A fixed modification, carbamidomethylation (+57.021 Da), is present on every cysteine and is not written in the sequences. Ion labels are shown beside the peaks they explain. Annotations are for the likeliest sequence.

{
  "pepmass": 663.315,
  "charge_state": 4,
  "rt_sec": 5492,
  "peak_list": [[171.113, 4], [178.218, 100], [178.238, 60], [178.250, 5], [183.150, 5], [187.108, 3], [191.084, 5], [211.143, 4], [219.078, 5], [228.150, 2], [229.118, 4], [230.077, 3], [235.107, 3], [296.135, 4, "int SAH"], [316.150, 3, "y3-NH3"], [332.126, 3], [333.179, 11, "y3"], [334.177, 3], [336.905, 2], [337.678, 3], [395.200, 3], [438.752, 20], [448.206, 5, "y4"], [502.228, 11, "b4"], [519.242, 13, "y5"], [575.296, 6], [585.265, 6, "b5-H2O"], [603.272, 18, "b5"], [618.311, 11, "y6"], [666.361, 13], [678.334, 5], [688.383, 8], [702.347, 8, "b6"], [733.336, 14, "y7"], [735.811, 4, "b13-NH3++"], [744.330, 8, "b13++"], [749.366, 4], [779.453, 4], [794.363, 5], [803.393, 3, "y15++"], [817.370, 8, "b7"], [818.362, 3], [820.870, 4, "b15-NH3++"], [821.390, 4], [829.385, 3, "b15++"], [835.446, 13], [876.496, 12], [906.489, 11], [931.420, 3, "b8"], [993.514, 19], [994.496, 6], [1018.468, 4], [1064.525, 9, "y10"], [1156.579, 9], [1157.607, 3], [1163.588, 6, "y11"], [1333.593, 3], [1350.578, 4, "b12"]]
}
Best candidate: ERTDTVDNNFSAHVAFLDVADGEK
Confidence: 99%
Chemical formula: C113H172N32O42
Calculated monoisotopic mass: 2649.2307 Da
Matched intensity: 30%
Bonds covered: 15 of 23
Measured neutral mass: 2649.231 Da
Residues whose order the peaks leave open: E1-D4, F10-A12, F16-L17, G22-K24

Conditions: This one is from Arabidopsis thaliana. The sample: strain: Col-0; method: IP-MS, 140 min gradient, Orbitrap. Digest: trypsin. The technique used to fragment the peptides was HCD.